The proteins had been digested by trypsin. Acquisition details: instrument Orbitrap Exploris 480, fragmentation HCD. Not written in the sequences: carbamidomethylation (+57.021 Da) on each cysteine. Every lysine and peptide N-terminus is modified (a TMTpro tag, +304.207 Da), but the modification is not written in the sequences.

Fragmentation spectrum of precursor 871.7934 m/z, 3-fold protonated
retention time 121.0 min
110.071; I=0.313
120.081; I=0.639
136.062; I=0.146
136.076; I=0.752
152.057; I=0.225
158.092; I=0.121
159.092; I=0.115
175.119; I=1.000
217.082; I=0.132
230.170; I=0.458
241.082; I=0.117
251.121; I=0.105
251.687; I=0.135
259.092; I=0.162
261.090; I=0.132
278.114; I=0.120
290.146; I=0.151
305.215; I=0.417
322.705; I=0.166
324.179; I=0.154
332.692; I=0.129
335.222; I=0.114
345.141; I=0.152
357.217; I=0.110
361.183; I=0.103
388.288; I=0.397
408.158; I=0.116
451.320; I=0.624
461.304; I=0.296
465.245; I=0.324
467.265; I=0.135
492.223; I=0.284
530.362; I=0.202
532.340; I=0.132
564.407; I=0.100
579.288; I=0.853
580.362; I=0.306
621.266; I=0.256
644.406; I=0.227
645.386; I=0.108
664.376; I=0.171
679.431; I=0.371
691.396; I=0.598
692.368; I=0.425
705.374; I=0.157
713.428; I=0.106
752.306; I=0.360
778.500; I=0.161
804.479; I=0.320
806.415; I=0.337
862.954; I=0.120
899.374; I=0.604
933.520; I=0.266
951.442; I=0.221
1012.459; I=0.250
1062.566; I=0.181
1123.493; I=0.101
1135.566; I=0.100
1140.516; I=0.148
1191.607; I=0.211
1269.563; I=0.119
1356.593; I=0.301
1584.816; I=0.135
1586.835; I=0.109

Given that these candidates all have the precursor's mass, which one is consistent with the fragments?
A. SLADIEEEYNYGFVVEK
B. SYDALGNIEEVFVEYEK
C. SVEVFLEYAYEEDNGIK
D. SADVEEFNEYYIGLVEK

A; SLADIEEEYNYGFVVEK.

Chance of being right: 0.99
Interpreted peaks: 120.08 (imm(F)), 136.08 (imm(Y)), 305.22 (tag ion), 451.32 (y1), 580.36 (y2), 679.43 (y3), 691.40 (b4), 778.50 (y4), 804.48 (b5), 933.52 (b6), 1062.57 (b7), 1191.61 (b8)